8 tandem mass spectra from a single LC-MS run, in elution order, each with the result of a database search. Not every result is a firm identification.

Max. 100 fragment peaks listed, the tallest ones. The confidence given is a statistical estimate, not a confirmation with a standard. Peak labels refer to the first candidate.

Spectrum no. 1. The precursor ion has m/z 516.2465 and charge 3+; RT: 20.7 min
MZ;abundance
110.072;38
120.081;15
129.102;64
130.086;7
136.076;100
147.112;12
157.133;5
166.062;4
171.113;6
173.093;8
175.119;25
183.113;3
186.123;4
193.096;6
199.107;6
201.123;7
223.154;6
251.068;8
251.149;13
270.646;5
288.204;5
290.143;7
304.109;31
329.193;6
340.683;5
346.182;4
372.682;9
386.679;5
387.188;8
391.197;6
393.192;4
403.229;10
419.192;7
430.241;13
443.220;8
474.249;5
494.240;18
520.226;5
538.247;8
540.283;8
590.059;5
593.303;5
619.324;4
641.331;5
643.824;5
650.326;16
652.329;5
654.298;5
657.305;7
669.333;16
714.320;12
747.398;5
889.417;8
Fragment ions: 110.07 -> immonium H | 136.08 -> immonium Y | 171.11 -> int PT-CO | 173.09 -> int TA | 175.12 -> y1 | 199.11 -> int PT | 223.15 -> a2 | 251.15 -> b2 | 329.19 -> y3-CH4SO | 393.19 -> y3 | 419.19 -> int PTGY | 430.24 -> y4-CH4SO | 494.24 -> y4 | 593.30 -> y5-CH4SO | 650.33 -> y6-CH4SO | 657.31 -> y5 | 669.33 -> b6 | 714.32 -> y6 | 889.42 -> b8
Assignment: IHPTGYYGYTAM(+15.99)R isolated at M+1
How sure: 99%
PTMs: oxidation on M12; Monoisotopic mass: 1544.7082 Da; Intensity explained: 51%; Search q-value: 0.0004; Neutral mass: 1545.718 Da (M+1 peak)

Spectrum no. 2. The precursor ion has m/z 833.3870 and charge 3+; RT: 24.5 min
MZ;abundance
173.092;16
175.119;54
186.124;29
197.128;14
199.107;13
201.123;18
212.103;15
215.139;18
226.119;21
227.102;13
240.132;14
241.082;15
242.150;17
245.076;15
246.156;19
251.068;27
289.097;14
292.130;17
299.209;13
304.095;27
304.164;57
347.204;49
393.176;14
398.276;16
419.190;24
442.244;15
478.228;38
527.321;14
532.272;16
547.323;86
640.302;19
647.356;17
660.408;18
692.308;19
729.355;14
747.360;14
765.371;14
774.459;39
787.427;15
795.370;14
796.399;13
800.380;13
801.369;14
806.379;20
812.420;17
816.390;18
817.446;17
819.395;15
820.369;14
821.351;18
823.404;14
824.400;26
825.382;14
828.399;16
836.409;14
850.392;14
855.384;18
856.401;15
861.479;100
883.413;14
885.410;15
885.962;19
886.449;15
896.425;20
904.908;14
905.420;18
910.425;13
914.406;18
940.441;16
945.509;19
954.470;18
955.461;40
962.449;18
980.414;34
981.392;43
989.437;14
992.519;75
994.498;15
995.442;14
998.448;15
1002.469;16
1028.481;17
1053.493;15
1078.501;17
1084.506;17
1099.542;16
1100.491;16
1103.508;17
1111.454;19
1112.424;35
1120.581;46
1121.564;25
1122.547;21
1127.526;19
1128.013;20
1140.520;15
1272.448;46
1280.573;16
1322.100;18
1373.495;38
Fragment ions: 175.12 -> y1 | 186.12 -> b2 | 246.16 -> y2 | 299.21 -> b3 | 347.20 -> y3 | 398.28 -> b4 | 527.32 -> b5 | 547.32 -> y5 | 660.41 -> y6 | 861.48 -> y8 | 992.52 -> y9 | 1103.51 -> b10 | 1120.58 -> y10
Assignment: GKLVEAEDNM(+15.99)NC(+57.02)QMSNITVTAR isolated at M+1
How sure: 95%
PTMs: oxidation on M10 and carbamidomethylation on C12; Monoisotopic mass: 2496.1407 Da; Intensity explained: 24%; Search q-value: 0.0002; Neutral mass: 2497.139 Da (M+1 peak)

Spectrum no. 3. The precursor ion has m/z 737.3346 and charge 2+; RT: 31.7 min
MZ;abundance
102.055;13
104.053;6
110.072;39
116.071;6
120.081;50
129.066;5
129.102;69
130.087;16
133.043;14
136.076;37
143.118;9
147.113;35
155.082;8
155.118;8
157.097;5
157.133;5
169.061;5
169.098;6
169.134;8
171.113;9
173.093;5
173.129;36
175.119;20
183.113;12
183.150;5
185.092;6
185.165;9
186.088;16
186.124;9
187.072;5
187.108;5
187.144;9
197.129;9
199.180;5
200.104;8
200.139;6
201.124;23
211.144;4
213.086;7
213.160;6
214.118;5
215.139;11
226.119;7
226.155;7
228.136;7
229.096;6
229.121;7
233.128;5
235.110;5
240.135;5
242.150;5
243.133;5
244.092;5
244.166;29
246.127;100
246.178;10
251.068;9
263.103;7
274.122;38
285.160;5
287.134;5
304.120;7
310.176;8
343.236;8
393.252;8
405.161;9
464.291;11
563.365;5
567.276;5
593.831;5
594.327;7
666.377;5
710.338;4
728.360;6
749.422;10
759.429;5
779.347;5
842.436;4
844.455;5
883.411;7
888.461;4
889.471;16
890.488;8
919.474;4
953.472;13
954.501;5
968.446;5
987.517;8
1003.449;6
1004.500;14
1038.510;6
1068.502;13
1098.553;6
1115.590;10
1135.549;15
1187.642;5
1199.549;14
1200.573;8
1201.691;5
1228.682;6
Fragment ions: 102.06 -> immonium E | 104.05 -> immonium M | 120.08 -> immonium F | 129.10 -> y1-H2O | 130.09 -> y1-NH3 | 133.04 -> a1 | 147.11 -> y1 | 246.13 -> a2 | 246.18 -> y2 | 274.12 -> b2 | 393.25 -> y3 | 405.16 -> b3 | 464.29 -> y4 | 563.37 -> y5 | 749.42 -> y7 | 953.47 -> y9 | 1004.50 -> y10-CH4SO | 1068.50 -> y10 | 1135.55 -> y11-CH4SO | 1199.55 -> y11
Assignment: C(+57.02)LMDGM(+15.99)GEVAFVK isolated at M+1
How sure: 99%
PTMs: carbamidomethylation on C1 and oxidation on M6; Monoisotopic mass: 1471.6509 Da; Intensity explained: 41%; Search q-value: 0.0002; Neutral mass: 1472.655 Da (M+1 peak)

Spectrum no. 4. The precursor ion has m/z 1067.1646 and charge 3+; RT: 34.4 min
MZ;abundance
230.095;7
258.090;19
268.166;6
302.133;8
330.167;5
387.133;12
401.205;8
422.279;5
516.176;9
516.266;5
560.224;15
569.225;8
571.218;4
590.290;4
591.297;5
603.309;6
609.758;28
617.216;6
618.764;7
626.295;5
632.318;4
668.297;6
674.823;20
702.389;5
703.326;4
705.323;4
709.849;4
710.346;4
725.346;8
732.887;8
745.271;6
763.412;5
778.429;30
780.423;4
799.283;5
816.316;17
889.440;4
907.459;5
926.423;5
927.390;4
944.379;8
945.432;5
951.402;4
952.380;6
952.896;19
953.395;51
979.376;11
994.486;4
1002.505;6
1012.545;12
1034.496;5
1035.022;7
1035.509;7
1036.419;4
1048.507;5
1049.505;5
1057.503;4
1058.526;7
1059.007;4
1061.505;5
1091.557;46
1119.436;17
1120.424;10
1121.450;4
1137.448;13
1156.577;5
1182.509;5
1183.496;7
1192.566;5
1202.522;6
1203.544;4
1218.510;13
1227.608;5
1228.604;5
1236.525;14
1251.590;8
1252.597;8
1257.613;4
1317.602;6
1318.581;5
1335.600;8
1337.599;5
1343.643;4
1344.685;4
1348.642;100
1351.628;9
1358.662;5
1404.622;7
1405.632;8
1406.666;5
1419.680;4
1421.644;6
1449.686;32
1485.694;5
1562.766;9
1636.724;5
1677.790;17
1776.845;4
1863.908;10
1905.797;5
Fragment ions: 230.10 -> a2 | 258.09 -> b2 | 302.13 -> int SVD | 330.17 -> int DIT | 387.13 -> b3 | 401.21 -> int VSVD | 422.28 -> y3 | 516.18 -> b4 | 571.22 -> int PC(+57.02)PSE | 617.22 -> b5 | 626.30 -> y10^2+ | 632.32 -> int PC(+57.02)VFK | 674.82 -> y11^2+ | 725.35 -> y12^2+ | 745.27 -> b6 | 778.43 -> y6 | 799.28 -> b7-NH3 | 816.32 -> b7 | 907.46 -> y7 | 979.38 -> b8 | 994.49 -> y8 | 1036.42 -> b9 | 1091.56 -> y9 | 1119.44 -> b10-H2O | 1120.42 -> b10-NH3 | 1137.45 -> b10 | 1218.51 -> b11-H2O | 1227.61 -> y22^2+ | 1236.53 -> b11 | 1251.59 -> y10 | 1252.60 -> y10 13C | 1317.60 -> b12-H2O | 1318.58 -> b12-NH3 | 1335.60 -> b12 | 1348.64 -> y11 | 1404.62 -> b13-H2O | 1405.63 -> b13-H2O 13C | 1406.67 -> y25^2+ | 1449.69 -> y12 | 1562.77 -> y13 | 1636.72 -> b15 | 1677.79 -> y14 | 1776.85 -> y15 | 1863.91 -> y16
Assignment: C(+57.02)PEETQAYGTVVSVDITPC(+57.02)PSEPC(+57.02)VFKK isolated at M+1
How sure: 90%
Other possibilities: PC(+57.02)EETQAYGTVVSVDITPC(+57.02)PSEPC(+57.02)VFKK isolated at M+1 [10%]
PTMs: carbamidomethylation on C1, carbamidomethylation on C19 and carbamidomethylation on C24; Monoisotopic mass: 3197.4719 Da; Intensity explained: 59%; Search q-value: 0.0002; Neutral mass: 3198.472 Da (M+1 peak)

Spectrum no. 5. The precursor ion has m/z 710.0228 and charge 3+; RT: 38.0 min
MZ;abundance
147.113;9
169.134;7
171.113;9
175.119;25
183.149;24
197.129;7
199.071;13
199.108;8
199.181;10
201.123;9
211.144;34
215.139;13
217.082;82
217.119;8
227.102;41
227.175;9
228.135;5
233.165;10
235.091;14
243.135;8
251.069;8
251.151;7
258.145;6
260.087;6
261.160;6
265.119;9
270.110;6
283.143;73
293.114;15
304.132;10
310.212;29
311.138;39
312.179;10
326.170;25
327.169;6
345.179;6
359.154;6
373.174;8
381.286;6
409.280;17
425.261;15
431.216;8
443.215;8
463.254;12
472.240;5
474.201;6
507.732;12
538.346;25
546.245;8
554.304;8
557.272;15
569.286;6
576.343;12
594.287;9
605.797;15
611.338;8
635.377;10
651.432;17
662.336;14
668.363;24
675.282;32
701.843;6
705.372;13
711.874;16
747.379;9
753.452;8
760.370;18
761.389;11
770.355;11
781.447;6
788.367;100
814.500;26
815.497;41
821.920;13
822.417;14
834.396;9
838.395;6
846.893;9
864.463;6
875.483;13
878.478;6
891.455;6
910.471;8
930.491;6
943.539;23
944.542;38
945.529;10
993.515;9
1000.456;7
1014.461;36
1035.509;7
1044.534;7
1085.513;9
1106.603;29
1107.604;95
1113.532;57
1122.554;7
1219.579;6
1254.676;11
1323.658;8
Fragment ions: 217.08 -> y2-H2O | 235.09 -> y2 | 260.09 -> int SDG | 310.21 -> int VPL | 326.17 -> int PEV | 359.15 -> int VSDG | 373.17 -> int SDGI | 409.28 -> int VPLV | 431.22 -> b4 | 443.22 -> b8^2+ | 507.73 -> b9^2+ | 546.25 -> b5 | 557.27 -> b10^2+ | 605.80 -> b11^2+ | 611.34 -> int PLVVSD | 635.38 -> int PEVPLV | 662.34 -> b12^2+ | 675.28 -> b6 | 711.87 -> b13^2+ | 760.37 -> a7 | 770.36 -> b7-H2O | 788.37 -> b7 | 1014.46 -> b9 | 1113.53 -> b10 | 1323.66 -> b12
Assignment: GHHVDEIPEVPLVVSDGIES
How sure: 99%
PTMs: none; Monoisotopic mass: 2127.0484 Da; Precursor mass error: -0.9 ppm; Intensity explained: 35%; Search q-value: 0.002; Neutral mass: 2127.047 Da

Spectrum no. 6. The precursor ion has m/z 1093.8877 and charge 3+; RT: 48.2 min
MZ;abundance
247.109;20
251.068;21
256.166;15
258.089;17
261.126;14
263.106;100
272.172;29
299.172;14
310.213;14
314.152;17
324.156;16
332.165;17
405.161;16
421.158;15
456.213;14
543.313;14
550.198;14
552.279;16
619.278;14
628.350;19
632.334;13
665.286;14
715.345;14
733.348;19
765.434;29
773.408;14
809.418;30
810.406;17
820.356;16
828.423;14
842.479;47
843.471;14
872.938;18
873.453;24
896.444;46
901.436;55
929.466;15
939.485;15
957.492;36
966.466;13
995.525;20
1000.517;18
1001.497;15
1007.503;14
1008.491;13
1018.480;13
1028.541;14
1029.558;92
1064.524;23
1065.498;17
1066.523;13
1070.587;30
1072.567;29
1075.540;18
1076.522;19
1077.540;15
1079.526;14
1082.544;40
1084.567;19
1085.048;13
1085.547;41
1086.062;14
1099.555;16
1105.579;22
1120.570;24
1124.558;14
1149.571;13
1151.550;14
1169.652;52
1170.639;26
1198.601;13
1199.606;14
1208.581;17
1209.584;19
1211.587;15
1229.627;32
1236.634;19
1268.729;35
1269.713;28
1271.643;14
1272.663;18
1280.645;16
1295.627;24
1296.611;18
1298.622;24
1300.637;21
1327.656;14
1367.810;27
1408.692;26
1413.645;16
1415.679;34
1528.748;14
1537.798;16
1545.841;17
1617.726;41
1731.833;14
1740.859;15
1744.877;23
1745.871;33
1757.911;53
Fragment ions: 552.28 -> y4 | 765.43 -> b7 | 809.42 -> y7 | 896.44 -> y8 | 995.53 -> y9 | 1064.52 -> y10-H2O | 1065.50 -> y19^2+ | 1082.54 -> y10 | 1149.57 -> b11 | 1151.55 -> y21^2+ | 1211.59 -> y11-H2O | 1229.63 -> y11 | 1300.64 -> y12 | 1415.68 -> y13 | 1528.75 -> y14
Assignment: TLHVSNIPDTATEEELIDAFSVSGTVTEFR isolated at M+1
How sure: 90%
PTMs: none; Monoisotopic mass: 3277.5990 Da; Intensity explained: 16%; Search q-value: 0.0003; Neutral mass: 3278.641 Da (M+1 peak)

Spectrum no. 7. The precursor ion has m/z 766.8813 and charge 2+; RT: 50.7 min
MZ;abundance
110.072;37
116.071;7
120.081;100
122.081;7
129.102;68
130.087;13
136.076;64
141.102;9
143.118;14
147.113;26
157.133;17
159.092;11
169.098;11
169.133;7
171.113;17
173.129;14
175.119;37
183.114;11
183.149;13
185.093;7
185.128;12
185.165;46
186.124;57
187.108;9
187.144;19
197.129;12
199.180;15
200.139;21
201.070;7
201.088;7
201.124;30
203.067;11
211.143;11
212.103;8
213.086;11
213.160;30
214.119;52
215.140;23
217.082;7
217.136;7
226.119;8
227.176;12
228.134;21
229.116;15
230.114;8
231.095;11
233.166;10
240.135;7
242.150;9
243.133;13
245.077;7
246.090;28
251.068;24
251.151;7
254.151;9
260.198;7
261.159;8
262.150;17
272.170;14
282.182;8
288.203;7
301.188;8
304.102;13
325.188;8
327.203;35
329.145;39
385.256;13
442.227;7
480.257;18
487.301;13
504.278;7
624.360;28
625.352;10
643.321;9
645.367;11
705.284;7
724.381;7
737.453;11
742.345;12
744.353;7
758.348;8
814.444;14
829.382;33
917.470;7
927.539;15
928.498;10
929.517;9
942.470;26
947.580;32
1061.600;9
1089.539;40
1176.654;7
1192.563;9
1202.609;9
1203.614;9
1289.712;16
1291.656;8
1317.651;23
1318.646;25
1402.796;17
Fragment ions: 120.08 -> immonium F | 175.12 -> y1 | 187.11 -> a2 | 480.26 -> y4 | 829.38 -> y7 | 942.47 -> y8 | 1089.54 -> y9 | 1317.65 -> y11 | 1318.65 -> y11 13C
Assignment: DVDIFLSFDFSAR isolated at M+1
How sure: 95%
PTMs: none; Monoisotopic mass: 1530.7355 Da; Intensity explained: 18%; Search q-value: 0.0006; Neutral mass: 1531.748 Da (M+1 peak)

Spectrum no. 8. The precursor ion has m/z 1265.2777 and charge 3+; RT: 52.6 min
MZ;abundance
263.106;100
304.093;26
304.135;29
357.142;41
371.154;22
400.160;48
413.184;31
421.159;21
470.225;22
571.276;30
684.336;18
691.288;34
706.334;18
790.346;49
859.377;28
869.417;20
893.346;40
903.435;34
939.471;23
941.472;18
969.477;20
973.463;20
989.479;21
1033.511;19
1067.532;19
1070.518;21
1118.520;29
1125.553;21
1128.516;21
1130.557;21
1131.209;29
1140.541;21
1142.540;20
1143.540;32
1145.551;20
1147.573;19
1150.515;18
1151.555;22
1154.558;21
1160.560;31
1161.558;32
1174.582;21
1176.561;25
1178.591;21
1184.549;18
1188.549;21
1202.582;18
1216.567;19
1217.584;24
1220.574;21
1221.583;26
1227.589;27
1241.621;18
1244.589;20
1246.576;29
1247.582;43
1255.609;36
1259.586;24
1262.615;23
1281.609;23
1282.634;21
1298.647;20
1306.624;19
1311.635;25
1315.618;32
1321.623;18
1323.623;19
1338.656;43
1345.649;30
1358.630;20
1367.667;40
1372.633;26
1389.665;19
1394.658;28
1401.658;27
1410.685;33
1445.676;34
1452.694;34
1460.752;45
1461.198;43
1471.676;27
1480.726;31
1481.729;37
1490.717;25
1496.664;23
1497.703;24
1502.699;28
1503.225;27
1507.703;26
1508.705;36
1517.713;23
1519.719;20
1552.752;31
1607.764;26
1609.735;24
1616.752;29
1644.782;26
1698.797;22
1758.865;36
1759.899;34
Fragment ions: 263.11 -> b2 | 400.16 -> b3 | 691.29 -> b5 | 790.35 -> b6 | 903.44 -> b7 | 1118.52 -> b9 | 1143.54 -> b20^2+ | 1151.56 -> y9 | 1244.59 -> b11-H2O | 1255.61 -> b22-H2O^2+ | 1321.62 -> b23^2+ | 1394.66 -> y11 | 1445.68 -> y25^2+ | 1452.69 -> b25^2+ | 1490.72 -> y12-NH3 | 1508.71 -> b26-NH3^2+ | 1644.78 -> y13
Assignment: DFHYQVLSQGSSPLAFLEEHIENYVEC(+57.02)VKEPK isolated at M+1
How sure: 50%
Other possibilities: other [50%]
Neutral mass: 3792.811 Da (M+1 peak)

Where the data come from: Sample organism: Pocillopora acuta. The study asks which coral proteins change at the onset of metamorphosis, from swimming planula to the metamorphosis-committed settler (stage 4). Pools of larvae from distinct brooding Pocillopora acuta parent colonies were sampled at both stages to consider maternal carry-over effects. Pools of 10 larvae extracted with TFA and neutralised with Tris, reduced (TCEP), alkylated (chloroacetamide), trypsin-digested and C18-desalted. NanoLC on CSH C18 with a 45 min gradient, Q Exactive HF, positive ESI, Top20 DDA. Recorded for this sample: material: whole larvae (pool of 10); time: planula larva. The enzyme used for digestion was trypsin. The instrument was Q Exactive HF, and the fragmentation method was HCD.